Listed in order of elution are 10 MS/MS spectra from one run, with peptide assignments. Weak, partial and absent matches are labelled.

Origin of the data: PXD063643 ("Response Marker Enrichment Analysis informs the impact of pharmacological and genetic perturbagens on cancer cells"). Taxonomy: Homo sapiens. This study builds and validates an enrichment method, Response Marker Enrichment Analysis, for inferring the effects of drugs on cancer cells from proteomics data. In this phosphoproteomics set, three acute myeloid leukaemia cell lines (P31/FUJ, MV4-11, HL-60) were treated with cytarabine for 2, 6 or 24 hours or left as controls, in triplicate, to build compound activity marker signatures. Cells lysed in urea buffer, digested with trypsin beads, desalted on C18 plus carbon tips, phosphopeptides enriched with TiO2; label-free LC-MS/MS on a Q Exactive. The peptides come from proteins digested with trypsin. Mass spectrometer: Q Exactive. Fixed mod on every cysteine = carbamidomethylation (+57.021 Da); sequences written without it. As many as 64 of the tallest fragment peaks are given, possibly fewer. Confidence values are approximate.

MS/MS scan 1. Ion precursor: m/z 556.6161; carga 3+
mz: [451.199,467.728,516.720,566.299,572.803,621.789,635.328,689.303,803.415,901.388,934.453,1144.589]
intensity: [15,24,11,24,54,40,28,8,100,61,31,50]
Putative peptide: SKPIPIMPAS[+79.9663]PQKGH
Estimated confidence: 0.90
Runners-up: -
Calculated mass: 1666.8266 Da
Source protein: Dynamin-1-like protein (DNM1L, O00429)
Assigned peaks:
451.20: y8++
467.73: y9-H3PO4++
516.72: y9++
566.30: y5
572.80: y11-H3PO4++
621.79: y11++
635.33: y6-H3PO4
689.30: internal-PAS[+79.9663]PQK
803.42: y8-H3PO4
901.39: y8
934.45: y9-H3PO4
1144.59: y11-H3PO4

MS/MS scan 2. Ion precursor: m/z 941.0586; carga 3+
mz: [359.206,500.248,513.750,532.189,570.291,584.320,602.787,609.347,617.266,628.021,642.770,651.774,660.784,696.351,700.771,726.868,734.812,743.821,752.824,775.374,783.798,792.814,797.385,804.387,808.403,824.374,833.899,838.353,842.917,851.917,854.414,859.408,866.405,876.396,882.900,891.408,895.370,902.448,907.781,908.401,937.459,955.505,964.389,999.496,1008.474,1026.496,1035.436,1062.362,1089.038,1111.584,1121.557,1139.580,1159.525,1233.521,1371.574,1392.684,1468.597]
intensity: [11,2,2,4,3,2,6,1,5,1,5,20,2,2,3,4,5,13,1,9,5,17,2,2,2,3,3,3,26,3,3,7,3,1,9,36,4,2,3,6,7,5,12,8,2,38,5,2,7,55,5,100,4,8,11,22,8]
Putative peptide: ATASPRPSSGNIPSS[+79.9663]PTAS[+79.9663]GGGS[+79.9663]PTSPR
Estimated confidence: 0.55
Runners-up: ATASPRPSSGNIPS[+79.9663]SPTAS[+79.9663]GGGS[+79.9663]PTSPR (prob. 0.25)
Too few site-determining ions to place the modification firmly.
Assigned peaks, assuming the first:
359.21: y3
513.75: b11++
570.29: b12++
584.32: b6
617.27: y13-H3PO4++
700.77: y14-H3PO4++
792.81: y16-H3PO4++
797.39: y9-H3PO4
838.35: y8
895.37: y9
908.40: precursor-H3PO4+++
964.39: y10-H3PO4
1008.47: b11-H2O
1026.50: b11
1035.44: y11-H3PO4
1062.36: y10
1111.58: a12
1121.56: b12-H2O
1139.58: b12
1233.52: y13-H3PO4
1392.68: b15-H3PO4

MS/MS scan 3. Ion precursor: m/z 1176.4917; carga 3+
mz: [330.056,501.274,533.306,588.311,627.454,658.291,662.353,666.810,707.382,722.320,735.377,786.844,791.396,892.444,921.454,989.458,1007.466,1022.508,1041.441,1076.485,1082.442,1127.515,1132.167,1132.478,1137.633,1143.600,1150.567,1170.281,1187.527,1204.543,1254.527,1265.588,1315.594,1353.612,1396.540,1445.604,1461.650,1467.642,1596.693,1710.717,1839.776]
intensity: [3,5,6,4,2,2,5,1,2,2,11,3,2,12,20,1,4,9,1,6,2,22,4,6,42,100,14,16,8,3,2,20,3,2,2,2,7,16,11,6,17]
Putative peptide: RSTGVSFWTQDSDENEQEQQS[+79.9663]DTEEGSNKK as its M+1 isotope
Estimated confidence: 0.99
Runners-up: -
Calculated mass: 3525.4441 Da
Source protein: Protein phosphatase 1 regulatory subunit 12A (PPP1R12A, O14974)
Assigned peaks:
501.27: b5
533.31: y5
588.31: b6
662.35: y6
666.81: y12-H3PO4++
707.38: a7
735.38: b7
791.40: y7
892.44: y8
921.45: b8
989.46: y9-H2O
1007.47: y9
1022.51: b9
1076.49: y10-H3PO4
1082.44: y19-H3PO4++
1150.57: b10
1204.54: y11-H3PO4
1254.53: y22-H3PO4++
1265.59: b11
1396.54: y23++
1461.65: y13-H3PO4
1467.64: b13
1596.69: b14
1710.72: b15
1839.78: b16

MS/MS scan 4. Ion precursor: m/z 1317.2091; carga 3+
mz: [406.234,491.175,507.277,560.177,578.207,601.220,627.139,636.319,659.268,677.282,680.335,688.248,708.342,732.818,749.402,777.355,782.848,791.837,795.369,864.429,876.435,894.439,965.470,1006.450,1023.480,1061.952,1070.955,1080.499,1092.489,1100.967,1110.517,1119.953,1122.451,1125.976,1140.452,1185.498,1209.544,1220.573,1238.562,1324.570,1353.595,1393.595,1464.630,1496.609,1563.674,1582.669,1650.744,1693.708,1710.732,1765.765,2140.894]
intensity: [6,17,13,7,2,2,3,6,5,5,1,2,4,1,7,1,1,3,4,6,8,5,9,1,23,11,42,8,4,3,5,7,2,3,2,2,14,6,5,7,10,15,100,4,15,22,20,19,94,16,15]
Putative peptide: TINNQHSVESQDNDQPDYDSVAS[+79.9663]DEDTDLETTASK as its M+1 isotope
Estimated confidence: 0.99
Runners-up: -
Calculated mass: 3947.5978 Da
Source protein: ARF GTPase-activating protein GIT2 (GIT2, Q14161)
Assigned peaks:
406.23: y4
491.18: internal-PDYD
507.28: y5
578.21: internal-PDYDS
636.32: y6
708.34: b6
732.82: y14-H3PO4++
749.40: y7
777.36: b7-H2O
791.84: b14++
795.37: b7
864.43: y8
876.44: b8-H2O
894.44: b8
965.47: y9
1006.45: b9-NH3
1023.48: b9
1070.96: y20-H3PO4++
1080.50: y10
1092.49: b10-H2O
1100.97: b19++
1110.52: b10
1119.95: y20++
1185.50: b21-NH3++
1209.54: y11
1220.57: b11-H2O
1238.56: b11
1324.57: y12
1353.60: b12
1393.60: y13-H3PO4
1464.63: y14-H3PO4
1582.67: b14
1650.74: y16-H3PO4
1693.71: b15-NH3
1710.73: b15
1765.77: y17-H3PO4
2140.89: y20-H3PO4

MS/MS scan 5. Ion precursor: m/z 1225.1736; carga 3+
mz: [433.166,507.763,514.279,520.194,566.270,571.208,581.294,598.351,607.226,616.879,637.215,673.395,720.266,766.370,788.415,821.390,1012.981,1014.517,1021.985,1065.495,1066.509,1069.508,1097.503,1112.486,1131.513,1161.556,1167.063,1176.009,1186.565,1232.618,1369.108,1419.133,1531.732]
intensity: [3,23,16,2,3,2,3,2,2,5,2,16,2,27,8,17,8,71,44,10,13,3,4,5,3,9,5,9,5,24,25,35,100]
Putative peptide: TDSFS[+79.9663]SMTSDSDTTSPTGQQPSDAFPEDSSKVPR as its M+1 isotope
Estimated confidence: 0.25
Runners-up: TDS[+79.9663]FSSMTSDSDTTSPTGQQPSDAFPEDSSKVPR as its M+1 isotope (prob. 0.25); TDSFSS[+79.9663]MTSDSDTTSPTGQQPSDAFPEDSSKVPR as its M+1 isotope (prob. 0.10); T[+79.9663]DSFSSMTSDSDTTSPTGQQPSDAFPEDSSKVPR as its M+1 isotope (prob. 0.10)
Too few site-determining ions to place the modification firmly.
Assigned peaks, assuming the first:
433.17: b4-H2O
507.76: y9++
520.19: b5-H3PO4
581.29: y10++
607.23: b6-H3PO4
673.40: y6
766.37: y14++
788.42: y7
821.39: y15-H2O++
1012.98: y19-H2O++
1014.52: y9
1021.99: y19++
1065.50: y20++
1232.62: y11
1419.13: y27++
1531.73: y14

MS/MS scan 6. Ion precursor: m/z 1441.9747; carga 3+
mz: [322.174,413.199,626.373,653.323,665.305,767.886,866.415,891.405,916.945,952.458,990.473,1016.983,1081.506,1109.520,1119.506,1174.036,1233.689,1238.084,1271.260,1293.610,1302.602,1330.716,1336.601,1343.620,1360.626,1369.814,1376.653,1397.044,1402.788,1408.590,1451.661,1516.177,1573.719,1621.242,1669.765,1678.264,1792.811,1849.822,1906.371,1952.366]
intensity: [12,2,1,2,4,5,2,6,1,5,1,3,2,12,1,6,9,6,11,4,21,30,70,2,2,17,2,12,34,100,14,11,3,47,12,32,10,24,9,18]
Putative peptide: SEPVINNDNPLES[+79.9663]NDEKEGQEATCSRPQIVPEPMDFR as its M+2 isotope
Estimated confidence: 0.98
Runners-up: -
Calculated mass: 4320.8941 Da
Source protein: Nuclear autoantigen Sp-100 (SP100, P23497)
Assigned peaks:
413.20: b4
653.32: internal-PVINND
665.31: y5
866.42: y14++
891.41: y7
916.95: y15++
952.46: y16++
990.47: y8
1016.98: y17++
1109.52: y19++
1174.04: y20++
1238.08: y21++
1293.61: y22-H2O++
1302.60: y22++
1451.66: y25-H3PO4++
1516.18: y26-H3PO4++
1621.24: y28-H3PO4++
1678.26: y29-H3PO4++
1792.81: y31-H3PO4++
1849.82: y32-H3PO4++
1906.37: y33-H3PO4++

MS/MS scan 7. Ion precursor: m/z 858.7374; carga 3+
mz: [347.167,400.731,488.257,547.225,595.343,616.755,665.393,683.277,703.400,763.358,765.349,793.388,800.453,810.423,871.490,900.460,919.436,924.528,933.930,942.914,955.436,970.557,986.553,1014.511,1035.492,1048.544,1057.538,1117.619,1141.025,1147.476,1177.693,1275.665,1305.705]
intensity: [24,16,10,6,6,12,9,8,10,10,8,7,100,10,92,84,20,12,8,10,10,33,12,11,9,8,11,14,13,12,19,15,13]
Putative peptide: FQALS[+79.9663]MQSSPN[+0.9840]GQFVAPSDIQLK
Estimated confidence: 0.45
Runners-up: FQALSMQSS[+79.9663]PNGQFVAPSDIQLK as its M+1 isotope (prob. 0.25); FQALSMQS[+79.9663]SPNGQFVAPSDIQLK as its M+1 isotope (prob. 0.05); FQALS[+79.9663]MQSSPNGQFVAPSDIQLK as its M+1 isotope (prob. 0.05)
Source protein: Zinc finger MYM-type protein 2 (ZMYM2, Q9UBW7)
Assigned peaks, assuming the first:
400.73: y7++
703.40: y6
800.45: y7
871.49: y8
970.56: y9
1117.62: y10
1141.03: y21-H2O++

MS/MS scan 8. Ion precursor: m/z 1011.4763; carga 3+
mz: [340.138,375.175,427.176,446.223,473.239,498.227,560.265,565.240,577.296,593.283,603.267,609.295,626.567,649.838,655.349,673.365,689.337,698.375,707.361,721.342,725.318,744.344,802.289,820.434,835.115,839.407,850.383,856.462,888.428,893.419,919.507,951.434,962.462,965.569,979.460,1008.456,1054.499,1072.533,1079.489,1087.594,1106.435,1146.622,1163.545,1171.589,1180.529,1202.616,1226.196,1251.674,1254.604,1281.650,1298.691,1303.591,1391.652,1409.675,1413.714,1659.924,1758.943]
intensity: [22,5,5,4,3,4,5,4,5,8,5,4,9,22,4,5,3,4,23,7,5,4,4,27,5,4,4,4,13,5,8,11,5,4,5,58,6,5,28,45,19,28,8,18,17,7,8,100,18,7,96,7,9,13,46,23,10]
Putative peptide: CVPAPGAGASGGTS[+79.9663]PSATQPNPAVFIFEHK
Estimated confidence: 0.30
Runners-up: CVPAPGAGASGGTSPS[+79.9663]ATQPNPAVFIFEHK (prob. 0.15); CVPAPGAGASGGT[+79.9663]SPSATQPNPAVFIFEHK (prob. 0.05); CVPAPGAGASGGTSPSAT[+79.9663]QPNPAVFIFEHK (prob. 0.05)
Too few site-determining ions to place the modification firmly.
Assigned peaks, assuming the first:
649.84: y11++
655.35: y5-H2O
673.37: y5
820.43: y6
850.38: b10-H2O
919.51: y7
1054.50: y19++
1087.59: y9
1281.65: y11-NH3
1298.69: y11

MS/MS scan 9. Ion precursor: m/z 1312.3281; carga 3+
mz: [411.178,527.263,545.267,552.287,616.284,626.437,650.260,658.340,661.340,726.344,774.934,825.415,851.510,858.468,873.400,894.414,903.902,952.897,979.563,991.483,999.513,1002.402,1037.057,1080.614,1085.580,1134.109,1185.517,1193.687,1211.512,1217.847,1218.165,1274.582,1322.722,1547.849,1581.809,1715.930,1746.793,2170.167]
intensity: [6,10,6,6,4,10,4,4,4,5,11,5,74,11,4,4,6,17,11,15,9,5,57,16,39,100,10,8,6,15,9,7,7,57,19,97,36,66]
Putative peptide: SQLSFLPTEAQAQVS[+79.9663]PPPPYPAPQELTQPLLQQPR as its M+1 isotope
Estimated confidence: 0.30
Runners-up: S[+79.9663]QLSFLPTEAQAQVSPPPPYPAPQELTQPLLQQPR as its M+1 isotope (prob. 0.20); SQLS[+79.9663]FLPTEAQAQVSPPPPYPAPQELTQPLLQQPR as its M+1 isotope (prob. 0.20); SQLSFLPT[+79.9663]EAQAQVSPPPPYPAPQELTQPLLQQPR as its M+1 isotope (prob. 0.15)
Too few site-determining ions to place the modification firmly.
Source protein: CREB-regulated transcription coactivator 3 (CRTC3, Q6UUV7)
Assigned peaks, assuming the first:
545.27: b5-H2O
851.51: y7
858.47: y15++
979.56: y8
1037.06: y18++
1080.61: y9
1085.58: y19++
1134.11: y20++
1193.69: y10
1218.17: y22-H3PO4++
1322.72: y11
1547.85: y13
1715.93: y15
1746.79: b16-H2O
2170.17: y19

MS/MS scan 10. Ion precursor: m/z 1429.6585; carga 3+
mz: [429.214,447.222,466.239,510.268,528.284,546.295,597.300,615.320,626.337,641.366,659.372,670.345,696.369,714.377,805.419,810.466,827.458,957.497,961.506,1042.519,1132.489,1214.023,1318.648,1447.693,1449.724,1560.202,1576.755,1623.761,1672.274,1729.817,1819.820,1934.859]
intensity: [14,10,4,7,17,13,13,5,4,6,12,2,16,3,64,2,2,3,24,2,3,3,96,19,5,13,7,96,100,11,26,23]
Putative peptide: SVPTFTVIPEGPRS[+79.9663]PS[+79.9663]PLMVVDNEEEPMEGVPLEQYR as its M+1 isotope
Estimated confidence: 0.70
Runners-up: S[+79.9663]VPTFTVIPEGPRSPS[+79.9663]PLMVVDNEEEPMEGVPLEQYR as its M+1 isotope (prob. 0.05); S[+79.9663]VPTFTVIPEGPRS[+79.9663]PSPLMVVDNEEEPMEGVPLEQYR as its M+1 isotope (prob. 0.05)
Too few site-determining ions to place the modification firmly.
Source protein: INO80 complex subunit B (INO80B, Q9C086)
Assigned peaks, assuming the first:
447.22: internal-PTFT
466.24: y3
546.30: internal-PTFTV
615.32: b6-H2O
714.38: b7-H2O
805.42: y6
827.46: b8-H2O
961.51: y8
1318.65: y11
1447.69: y12
1576.76: y13
1672.27: y29-H3PO4++
1819.82: y15
1934.86: y16